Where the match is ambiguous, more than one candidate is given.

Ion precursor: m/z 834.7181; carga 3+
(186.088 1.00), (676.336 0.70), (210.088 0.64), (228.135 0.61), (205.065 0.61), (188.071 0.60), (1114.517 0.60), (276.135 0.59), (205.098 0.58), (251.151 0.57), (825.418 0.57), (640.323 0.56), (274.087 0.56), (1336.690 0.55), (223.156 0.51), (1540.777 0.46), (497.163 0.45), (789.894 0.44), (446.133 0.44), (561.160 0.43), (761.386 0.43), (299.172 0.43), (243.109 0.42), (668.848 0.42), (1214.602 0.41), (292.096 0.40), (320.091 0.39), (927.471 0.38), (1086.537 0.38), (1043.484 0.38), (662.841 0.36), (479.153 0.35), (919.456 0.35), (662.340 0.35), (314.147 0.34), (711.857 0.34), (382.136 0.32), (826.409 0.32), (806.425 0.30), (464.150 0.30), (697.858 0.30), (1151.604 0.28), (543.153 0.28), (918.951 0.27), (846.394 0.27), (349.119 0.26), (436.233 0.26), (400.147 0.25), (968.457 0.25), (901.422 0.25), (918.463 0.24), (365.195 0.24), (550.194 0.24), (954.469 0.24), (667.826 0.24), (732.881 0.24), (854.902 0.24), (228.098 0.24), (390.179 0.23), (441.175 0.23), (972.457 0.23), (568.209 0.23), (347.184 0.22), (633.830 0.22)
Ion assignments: 276.135 is y2, 205.098 is y1, 640.323 is y5, 274.087 is b3-H2O, 1336.690 is y11, 1540.777 is y13, 446.133 is b5-H2O, 561.160 is b6-NH3, 299.172 is INA internal, 243.109 is NAG internal, 668.848 is y11(2+), 292.096 is b3, 320.091 is M(+15.99)GD internal, 927.471 is y17(2+), 919.456 is y17-NH3(2+) iso1, 314.147 is GQQ internal, 464.150 is b5, 1151.604 is y9, 918.951 is y17-NH3(2+), 349.119 is b4, 436.233 is HINA internal, 400.147 is b5-CH4SO, 365.195 is NLH internal, 954.469 is y18-NH3(2+), 228.098 is b3-CH4SO, 390.179 is y3
Candidates, best first:
1. GSM(+15.99)GDNAGANAGFGQQRNLHINAW (0.99)
Mods: oxidation on M3 | Molecular formula: C104H156N36O35S | Calculated monoisotopic mass: 2501.1255 Da | Backbone bonds with an ion: 11 of 23 | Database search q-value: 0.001 | Neutral mass: 2501.132 Da | Order not fixed by the main ion series: G1-M3, N6-A7, G8-A11, G12-F13, G14-Q15, Q16-L19, H20-I21

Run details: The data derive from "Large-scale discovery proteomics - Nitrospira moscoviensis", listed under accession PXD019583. Source organism: Nitrospira moscoviensis. Recorded for this sample: strain: M-1; genome: NZ_CP011801.1; material: cells; medium: NOB mineral salts medium with nitrite; setting: membrane bioreactor, steady state; extract: membrane protein fraction (DDM solubilised). The protein sample was treated with chymotrypsin for digestion. These spectra were measured on Q Exactive.